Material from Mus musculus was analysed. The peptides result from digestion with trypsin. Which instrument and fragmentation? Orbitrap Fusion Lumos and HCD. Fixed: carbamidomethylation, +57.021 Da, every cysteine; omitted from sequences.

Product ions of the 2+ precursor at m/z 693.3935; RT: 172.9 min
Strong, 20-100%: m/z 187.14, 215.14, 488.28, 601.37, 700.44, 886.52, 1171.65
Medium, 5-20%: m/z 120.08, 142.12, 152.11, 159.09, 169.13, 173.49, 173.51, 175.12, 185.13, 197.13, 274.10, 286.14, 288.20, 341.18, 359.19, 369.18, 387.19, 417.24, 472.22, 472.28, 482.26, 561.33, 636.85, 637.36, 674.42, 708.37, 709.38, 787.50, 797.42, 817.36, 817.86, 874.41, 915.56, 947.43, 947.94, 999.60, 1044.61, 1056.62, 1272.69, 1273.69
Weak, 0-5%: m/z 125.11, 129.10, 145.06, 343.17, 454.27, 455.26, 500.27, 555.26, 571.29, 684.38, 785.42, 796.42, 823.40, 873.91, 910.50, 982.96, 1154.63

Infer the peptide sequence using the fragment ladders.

The neutral mass is 1384.772 Da for the 2+ precursor at m/z 693.3935.

y series | from C-terminus | start H2O + H+ (19.018):
y1 175.12: +156.10 = R
y2 288.20: +113.08 = L/I
y3 417.24: +129.04 = E
y4 488.28: +71.04 = A
y5 601.37: +113.09 = L/I
y6 700.44: +99.07 = V
y7 886.52: +186.08 = W
y8 999.60: +113.08 = L/I
y9 1056.62: +57.02 = G
y10 1171.65: +115.03 = maybe D
y11 1272.69: +101.04 = T
Difference between MH+ and the last y ion: 113.09 = L/I

b series | from N-terminus | start H+ (1.007):
b2 215.14: +214.13 = a gap, perhaps L/I + T
b4 387.19: +172.05 = a gap, perhaps D + G
b5 500.27: +113.08 = L/I
b7 785.42: +285.15 = a gap, perhaps E + R, or V + W

Putting the steps together: LT[115.03 Da]GLWVLAELR. This is not a full sequence. L = Leu or Ile.

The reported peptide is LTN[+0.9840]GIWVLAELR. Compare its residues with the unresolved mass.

N[+0.9840] weighs 115.027, for the gap of 115.03.
The peptide's calculated mass is 1384.771 Da.

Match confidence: 99%
Explained peaks: 886.52 [y7+], 1171.65 [y10+], 601.37 [y5+], 700.44 [y6+], 187.14 [a2+], 488.28 [y4+], 215.14 [b2+], 288.20 [y2+], 159.09 [Imm-W], 369.18 [b4-H2O+], 999.60 [y8+], 1056.62 [y9+], 359.19 [a4+], 175.12 [y1+], 387.19 [b4+], 482.26 [b5-H2O+], 417.24 [y3+], 472.28 [a5+], 286.14 [int(N[+0.9840]GI)], 274.10 [int(TN[+0.9840]G)], 1273.69 [y11+ isotope], 1272.69 [y11+], 472.22 [int(N[+0.9840]GIW)], 197.13 [b2-H2O+], 637.36 [y11++ isotope], 185.13 [int(LA)], 636.85 [y11++], 500.27 [b5+], 1154.63 [y10-NH3+], 785.42 [b7+]